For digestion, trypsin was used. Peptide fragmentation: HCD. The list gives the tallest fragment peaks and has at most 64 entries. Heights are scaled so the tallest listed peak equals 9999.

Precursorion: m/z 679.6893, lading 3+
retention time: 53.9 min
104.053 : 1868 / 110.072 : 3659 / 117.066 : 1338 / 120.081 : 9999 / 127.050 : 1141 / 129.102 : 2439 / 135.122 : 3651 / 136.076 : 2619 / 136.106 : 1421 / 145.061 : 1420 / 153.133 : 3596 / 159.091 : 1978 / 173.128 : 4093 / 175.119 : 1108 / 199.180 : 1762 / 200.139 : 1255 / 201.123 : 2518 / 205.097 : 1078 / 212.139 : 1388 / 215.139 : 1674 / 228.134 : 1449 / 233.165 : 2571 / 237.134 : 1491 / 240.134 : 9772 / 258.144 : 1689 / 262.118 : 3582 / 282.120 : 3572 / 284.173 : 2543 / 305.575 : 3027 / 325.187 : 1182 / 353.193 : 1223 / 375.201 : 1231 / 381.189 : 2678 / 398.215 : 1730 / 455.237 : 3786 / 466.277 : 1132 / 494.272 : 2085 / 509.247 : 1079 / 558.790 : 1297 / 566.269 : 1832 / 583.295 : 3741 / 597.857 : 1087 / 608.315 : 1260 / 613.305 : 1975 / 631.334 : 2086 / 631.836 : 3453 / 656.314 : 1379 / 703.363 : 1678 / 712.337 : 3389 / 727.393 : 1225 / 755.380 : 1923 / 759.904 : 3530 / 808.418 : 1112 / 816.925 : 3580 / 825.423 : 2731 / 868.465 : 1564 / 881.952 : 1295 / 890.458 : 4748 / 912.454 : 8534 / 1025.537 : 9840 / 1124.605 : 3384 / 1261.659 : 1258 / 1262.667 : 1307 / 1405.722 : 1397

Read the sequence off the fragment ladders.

The 3+ precursor at m/z 679.6893 corresponds to a neutral mass of 2036.046 Da.

From a start of water plus a proton (19.018), the y ions read from the C-terminal end:
y1 153.133: +134.115 = K(+6.02)
y2 284.173: +131.040 = M
y3 398.215: +114.042 = N
y4 455.237: +57.022 = G
y5 583.295: +128.058 = Q
y6 712.337: +129.042 = E
y7 825.423: +113.086 = L/I
y8 912.454: +87.031 = S
y9 1025.537: +113.083 = L/I
y10 1124.605: +99.068 = V
y11 1261.659: +137.054 = H
y13 1405.722: +144.063 = a mass that would fit G + S
Intact peptide (MH+) less the final y ion: 631.33 = a gap of unknown composition

b series, reading in from the N-terminus, initial value a proton (1.007):
b2 145.061: +144.054 = a mass that would fit G + S
b3 258.144: +113.083 = L/I

Joining the ladders at b 258.144 and y 1405.722: 374.19 = a gap of unknown composition

That gives {144.054}L{374.19}{144.063}HVLSLEQGNMK(+6.02); these steps do not settle the rest. L is written for L/I.

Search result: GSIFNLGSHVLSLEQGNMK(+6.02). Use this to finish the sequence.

The gap of 144.054 is GS, calculated 144.053.
The gap of 374.19 is FNL, calculated 374.195.
The gap of 144.063 is GS, calculated 144.053.
The whole peptide comes to 2036.046 Da, against 2036.046 measured.

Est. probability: 0.99
Assignments: 104.053 (imm. M), 110.072 (imm. H), 117.066 (a(2)), 120.081 (imm. F), 127.050 (b(2)-H2O), 135.122 (y(1)-H2O), 136.106 (y(1)-NH3), 145.061 (b(2)), 153.133 (y(1)), 173.128 (int(SI-CO)), 200.139 (int(NL-CO)), 201.123 (int(SI)), 228.134 (int(NL)), 237.134 (int(HV)), 240.134 (b(3)-H2O), 258.144 (b(3)), 262.118 (int(FN)), 282.120 (int(GSH)), 284.173 (y(2)), 375.201 (int(IFN)), 381.189 (y(3)-NH3), 398.215 (y(3)), 455.237 (y(4)), 566.269 (y(5)-NH3), 583.295 (y(5)), 631.334 (y(11)²⁺), 703.363 (y(13)²⁺), 712.337 (y(6)), 759.904 (y(14)²⁺), 808.418 (y(15)-NH3²⁺), 816.925 (y(15)²⁺), 825.423 (y(7)), 881.952 (y(16)-NH3²⁺), 890.458 (y(16)²⁺), 912.454 (y(8)), 1025.537 (y(9)), 1124.605 (y(10)), 1261.659 (y(11)), 1262.667 (y(11) isotope), 1405.722 (y(13))